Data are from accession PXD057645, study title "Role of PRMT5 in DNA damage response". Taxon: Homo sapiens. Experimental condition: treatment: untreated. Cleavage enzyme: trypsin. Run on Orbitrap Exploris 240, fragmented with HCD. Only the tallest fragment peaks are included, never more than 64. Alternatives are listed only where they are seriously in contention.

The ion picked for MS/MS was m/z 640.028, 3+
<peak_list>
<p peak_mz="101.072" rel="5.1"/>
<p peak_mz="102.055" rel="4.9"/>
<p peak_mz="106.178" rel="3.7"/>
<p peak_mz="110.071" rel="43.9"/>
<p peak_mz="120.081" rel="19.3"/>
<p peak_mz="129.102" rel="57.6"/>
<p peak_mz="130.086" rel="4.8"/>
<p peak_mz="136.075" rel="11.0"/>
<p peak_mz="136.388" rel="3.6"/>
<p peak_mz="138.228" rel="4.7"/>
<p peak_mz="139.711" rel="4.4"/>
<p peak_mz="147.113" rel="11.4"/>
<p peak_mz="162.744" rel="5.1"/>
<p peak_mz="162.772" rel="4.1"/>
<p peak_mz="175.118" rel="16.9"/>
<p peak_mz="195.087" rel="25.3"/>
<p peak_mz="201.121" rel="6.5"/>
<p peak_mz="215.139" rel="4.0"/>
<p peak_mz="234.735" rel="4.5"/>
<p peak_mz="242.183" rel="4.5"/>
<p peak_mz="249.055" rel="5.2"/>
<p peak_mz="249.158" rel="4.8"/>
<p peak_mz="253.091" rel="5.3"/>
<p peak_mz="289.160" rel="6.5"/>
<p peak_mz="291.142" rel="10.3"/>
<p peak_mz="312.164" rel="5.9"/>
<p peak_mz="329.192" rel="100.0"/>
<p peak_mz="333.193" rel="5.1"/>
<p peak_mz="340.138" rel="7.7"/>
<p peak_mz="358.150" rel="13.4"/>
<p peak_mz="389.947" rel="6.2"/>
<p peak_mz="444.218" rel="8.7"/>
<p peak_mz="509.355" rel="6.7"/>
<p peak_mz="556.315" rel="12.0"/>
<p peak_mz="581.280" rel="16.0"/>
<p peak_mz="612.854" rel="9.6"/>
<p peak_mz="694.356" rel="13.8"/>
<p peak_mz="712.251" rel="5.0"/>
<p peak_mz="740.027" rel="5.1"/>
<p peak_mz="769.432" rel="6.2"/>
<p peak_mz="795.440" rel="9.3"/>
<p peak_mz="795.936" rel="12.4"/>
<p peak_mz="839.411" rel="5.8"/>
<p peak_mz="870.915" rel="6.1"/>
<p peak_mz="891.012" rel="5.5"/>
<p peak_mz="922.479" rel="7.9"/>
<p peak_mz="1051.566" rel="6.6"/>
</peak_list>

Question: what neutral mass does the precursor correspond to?
The expression (m/z − 1.00728) × 3 evaluates to 1917.062 Da.

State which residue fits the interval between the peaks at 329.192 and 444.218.
The match is aspartate (D): gap 115.026, residue mass 115.027.

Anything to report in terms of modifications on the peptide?
No reportable modification.

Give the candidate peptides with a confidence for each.
- HGYIKGIVKDIIHDPGR, 0.99

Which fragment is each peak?
175.118 = y1 | 329.192 = y3 | 444.218 = y4 | 581.280 = y5 | 291.142 = y5^2+ | 694.356 = y6 | 922.479 = y8 | 891.012 = y16^2+ | 195.087 = b2 | 358.150 = b3 | 769.432 = b7 | 556.315 = b10^2+ | 612.854 = b11^2+ | 795.440 = b14^2+ | 312.164 = y3-NH3 | 340.138 = b3-H2O | 242.183 = internal IK | 253.091 = internal HD | 110.071 = imm(H) | 136.075 = imm(Y) | 795.936 = b14^2+ isotope